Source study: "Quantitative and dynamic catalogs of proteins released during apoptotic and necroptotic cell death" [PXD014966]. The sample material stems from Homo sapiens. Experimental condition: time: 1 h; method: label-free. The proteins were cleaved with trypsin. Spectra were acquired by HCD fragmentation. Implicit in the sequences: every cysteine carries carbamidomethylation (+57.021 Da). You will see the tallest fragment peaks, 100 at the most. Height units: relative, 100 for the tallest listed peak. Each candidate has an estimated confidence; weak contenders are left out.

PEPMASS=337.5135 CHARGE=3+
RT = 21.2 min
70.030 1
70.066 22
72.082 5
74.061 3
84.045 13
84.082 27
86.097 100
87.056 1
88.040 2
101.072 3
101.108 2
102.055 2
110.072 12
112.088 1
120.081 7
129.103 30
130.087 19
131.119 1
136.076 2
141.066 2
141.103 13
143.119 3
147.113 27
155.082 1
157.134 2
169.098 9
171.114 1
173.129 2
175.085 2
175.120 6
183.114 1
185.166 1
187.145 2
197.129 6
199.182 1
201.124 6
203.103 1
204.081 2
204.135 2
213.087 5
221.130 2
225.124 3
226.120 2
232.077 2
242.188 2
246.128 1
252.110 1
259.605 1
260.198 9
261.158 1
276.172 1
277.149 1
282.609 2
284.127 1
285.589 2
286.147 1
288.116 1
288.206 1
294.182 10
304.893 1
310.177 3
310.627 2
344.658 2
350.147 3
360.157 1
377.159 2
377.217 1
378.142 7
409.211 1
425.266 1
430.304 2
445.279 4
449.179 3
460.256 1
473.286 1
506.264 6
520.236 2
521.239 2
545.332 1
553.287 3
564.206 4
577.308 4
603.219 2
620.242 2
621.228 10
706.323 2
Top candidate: QEHADGLLK
Reliability: very high
Competing matches: -
Formula: C43H71N13O15
Monoisotopic mass: 1009.5193 Da
Bonds covered: 6 of 8
Measured neutral mass: 1009.519 Da
Order taken from the database: Q1-E2, H3-A4
Annotated peaks:
- y1++, 74.061
- immonium E-H2O, 84.045
- immonium K-NH3, 84.082
- immonium L/I, 86.097
- immonium D, 88.040
- a1+, 101.072
- immonium K, 101.108
- immonium E, 102.055
- immonium H, 110.072
- y1-H2O+, 129.103
- y1-NH3+, 130.087
- int GL-CO, 143.119
- y1+, 147.113
- int GL, 171.114
- y3++, 187.145
- y2-H2O+, 242.188
- y2+, 260.198
- b5-NH3++, 282.609
- b6-H2O++, 310.627
- b3-H2O+, 377.159
- y7++, 377.217
- b3-NH3+, 378.142
- y4+, 430.304
- b4-NH3+, 449.179
- y5+, 545.332
- b5-NH3+, 564.206
- b6-H2O+, 620.242
- b6-NH3+, 621.228